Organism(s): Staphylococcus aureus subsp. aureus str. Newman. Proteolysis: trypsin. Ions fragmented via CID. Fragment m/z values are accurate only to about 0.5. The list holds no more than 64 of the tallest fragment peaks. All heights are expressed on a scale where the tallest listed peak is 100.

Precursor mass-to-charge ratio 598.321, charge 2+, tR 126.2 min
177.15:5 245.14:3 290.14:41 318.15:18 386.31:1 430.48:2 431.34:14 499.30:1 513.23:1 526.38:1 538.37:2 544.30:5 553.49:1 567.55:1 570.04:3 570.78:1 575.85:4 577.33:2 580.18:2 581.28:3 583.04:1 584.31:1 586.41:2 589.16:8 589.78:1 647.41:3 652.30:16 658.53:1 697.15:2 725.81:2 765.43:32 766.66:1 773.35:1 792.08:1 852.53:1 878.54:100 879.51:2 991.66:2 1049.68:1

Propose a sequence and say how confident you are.
[Carbamidomethyl]-FILINDFEK, probability 0.85

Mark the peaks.
177.15: a1
290.14: a2
318.15: b2
431.34: b3
538.37: y4
544.30: b4
589.16: precursor-H2O++
652.30: y5
765.43: y6
878.54: y7
879.51: y7 13C
991.66: y8

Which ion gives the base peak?
m/z 878.54 is assigned as y7, that is, the last 7 residues (LINDFEK), charge 1+.

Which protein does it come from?
Ribitol-5-phosphate cytidylyltransferase 1 (tarI1, Q99WW8), residues 40 to 48.

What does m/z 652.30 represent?
At m/z 652.30: y5, corresponding to the last 5 residues (NDFEK), charge 1+.